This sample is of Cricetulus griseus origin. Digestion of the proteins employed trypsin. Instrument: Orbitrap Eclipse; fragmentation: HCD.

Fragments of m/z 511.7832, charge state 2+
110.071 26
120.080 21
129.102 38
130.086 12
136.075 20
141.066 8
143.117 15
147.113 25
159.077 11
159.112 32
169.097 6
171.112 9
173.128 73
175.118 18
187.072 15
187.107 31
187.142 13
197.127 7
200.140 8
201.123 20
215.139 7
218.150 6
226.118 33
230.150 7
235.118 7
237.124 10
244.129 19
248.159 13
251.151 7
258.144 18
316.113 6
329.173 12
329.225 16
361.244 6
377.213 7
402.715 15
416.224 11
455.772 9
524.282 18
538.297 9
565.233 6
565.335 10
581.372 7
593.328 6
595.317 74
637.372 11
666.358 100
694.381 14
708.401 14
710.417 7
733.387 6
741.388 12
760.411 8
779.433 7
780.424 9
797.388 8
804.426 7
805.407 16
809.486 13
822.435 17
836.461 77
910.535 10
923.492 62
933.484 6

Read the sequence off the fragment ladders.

Precursor: m/z 511.7832; charge: 2+; neutral mass: 1021.552 Da.

y series read C-terminus first; origin at water plus a proton (19.018):
y1 175.118: +156.100 = R
y 538.297: +363.179 = a stretch of undetermined residues
y 595.317: +57.020 = G
y 666.358: +71.041 = A
y 779.433: +113.075 = L/I
y 836.461: +57.028 = G
y 923.492: +87.031 = S
What is left from the last y ion to MH+: 99.07 = V

We read the b series from the N-terminus, starting from a proton (1.007):
b2 187.107: +186.100 = a gap, perhaps S + V
b3 244.129: +57.022 = G

From these steps alone: VSGLAG<gap 363.179>R. Any L could be I.

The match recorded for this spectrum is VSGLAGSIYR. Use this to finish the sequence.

The gap of 363.179 is SIY, calculated 363.179.
Peptide mass: 1021.556 Da (calculated).

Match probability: 0.99
Labelled peaks: imm Y = 136.075, internal GL-28 = 143.117, a2 = 159.112, b2-18 = 169.097, internal GL = 171.112, internal SI-28 = 173.128, y1 = 175.118, b2 = 187.107, internal SI = 201.123, b3-18 = 226.118, b3 = 244.129, internal SGL = 258.144, y4 = 538.297, y5 = 595.317, y6 = 666.358, y7 = 779.433, y8 = 836.461, y9 = 923.492